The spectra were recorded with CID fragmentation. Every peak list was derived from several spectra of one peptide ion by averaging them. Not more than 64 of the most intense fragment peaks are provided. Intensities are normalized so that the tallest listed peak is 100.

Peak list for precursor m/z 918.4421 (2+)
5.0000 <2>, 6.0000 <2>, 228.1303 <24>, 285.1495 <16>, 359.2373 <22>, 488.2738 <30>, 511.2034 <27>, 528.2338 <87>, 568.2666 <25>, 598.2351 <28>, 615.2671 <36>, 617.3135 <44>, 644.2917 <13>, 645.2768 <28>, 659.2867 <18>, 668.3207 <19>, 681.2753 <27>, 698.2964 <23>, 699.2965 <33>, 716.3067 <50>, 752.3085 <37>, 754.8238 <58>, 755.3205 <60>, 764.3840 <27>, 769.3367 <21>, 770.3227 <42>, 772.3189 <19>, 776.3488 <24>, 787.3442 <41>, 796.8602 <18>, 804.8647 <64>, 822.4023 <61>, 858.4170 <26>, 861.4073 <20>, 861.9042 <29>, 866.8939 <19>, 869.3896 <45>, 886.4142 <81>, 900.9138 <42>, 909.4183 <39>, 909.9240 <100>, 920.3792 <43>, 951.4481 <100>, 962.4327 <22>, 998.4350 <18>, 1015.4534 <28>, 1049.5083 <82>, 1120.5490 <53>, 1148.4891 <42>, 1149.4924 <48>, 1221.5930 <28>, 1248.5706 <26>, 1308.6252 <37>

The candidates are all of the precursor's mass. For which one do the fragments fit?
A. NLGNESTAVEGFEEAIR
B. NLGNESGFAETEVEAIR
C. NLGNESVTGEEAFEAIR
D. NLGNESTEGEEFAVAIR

Result: A, NLGNESTAVEGFEEAIR. b and y ions matched in the spectrum: 19 for A, 11 for B, 11 for C and 12 for D.

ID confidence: 99%
Fragment matches: y3 at 359.24 | y4 at 488.27 | y5 at 617.31 | y6 at 764.38 | y9 at 1049.51 | y10 at 1120.55 | y11 at 1221.59 | y12 at 1308.63 | y14(2+) at 776.35 | y15(2+) at 804.86 | y16(2+) at 861.41 | b2 at 228.13 | b3 at 285.15 | b5 at 528.23 | b6 at 615.27 | b7 at 716.31 | b8 at 787.34 | b9 at 886.41 | b10 at 1015.45 | b5-NH3 at 511.20 | b6-NH3 at 598.24 | b7-H2O at 698.30 | b8-H2O at 769.34 | b8-NH3 at 770.32 | b9-NH3 at 869.39 | b10-NH3 at 998.44 | a9 at 858.42 | prec-H2O(2+) at 909.42 | prec-NH3(2+) at 909.92 | y16(2+) M+1 at 861.90